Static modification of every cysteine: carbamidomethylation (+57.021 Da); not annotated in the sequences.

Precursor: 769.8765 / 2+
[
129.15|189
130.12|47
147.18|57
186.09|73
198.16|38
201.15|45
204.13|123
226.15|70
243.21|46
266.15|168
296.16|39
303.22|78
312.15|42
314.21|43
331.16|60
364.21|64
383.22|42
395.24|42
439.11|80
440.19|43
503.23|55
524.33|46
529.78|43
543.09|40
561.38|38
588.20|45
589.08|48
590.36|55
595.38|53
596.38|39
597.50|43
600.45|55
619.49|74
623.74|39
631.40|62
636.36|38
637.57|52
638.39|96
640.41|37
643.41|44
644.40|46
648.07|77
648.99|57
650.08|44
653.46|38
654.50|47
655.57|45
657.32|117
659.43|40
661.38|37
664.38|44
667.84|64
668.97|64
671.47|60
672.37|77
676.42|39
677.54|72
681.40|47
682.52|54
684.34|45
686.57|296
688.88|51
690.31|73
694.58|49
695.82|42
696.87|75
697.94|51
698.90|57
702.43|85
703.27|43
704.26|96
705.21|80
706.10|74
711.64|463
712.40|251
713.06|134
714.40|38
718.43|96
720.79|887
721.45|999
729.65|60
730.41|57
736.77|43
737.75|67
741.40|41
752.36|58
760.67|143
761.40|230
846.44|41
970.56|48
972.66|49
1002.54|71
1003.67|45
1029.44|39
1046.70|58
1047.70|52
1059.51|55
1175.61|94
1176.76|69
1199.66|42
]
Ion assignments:
- 147.18: y(1) +K
- 204.13: y(2) +G
- 303.22: y(3) +V
- 503.23: y(5) +AE
- 631.40: y(6) +K
- 718.43: y(7) +S
- 846.44: y(8) +K
- 1046.70: y(10) +EA
- 1175.61: y(11) +E
- 686.57: y(13)^2 +PV
- 364.21: b(3) +S(ph)PV
- 129.15: y(1)-H2O
- 186.09: y(2)-H2O
- 266.15: b(3)-H3PO4
- 395.24: b(4)-H3PO4
- 524.33: b(5)-H3PO4
- 595.38: b(6)-H3PO4
- 720.79: parent-H3PO4^2
- 760.67: parent-H2O^2
- 1176.76: y(11) iso1
Match: S(ph)PVEEAKSKAEVGK
Assignment confidence: 99%
Elemental formula: C62H108N17O26P; Calculated monoisotopic mass: 1537.7389 Da; Share of listed intensity explained: 31%; Bond coverage: 10 of 13; Protein: Neurofilament medium polypeptide (NEFM, P07197); Residues: 685-698; Species: Homo sapiens

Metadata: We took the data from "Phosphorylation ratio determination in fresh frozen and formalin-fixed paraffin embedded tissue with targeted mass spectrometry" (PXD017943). Source species: Homo sapiens. Experimental condition: material: fresh frozen brain tissue; clinical group: normal brain. The data come from Orbitrap Fusion Lumos. Fragment m/z values are accurate only to about 0.5.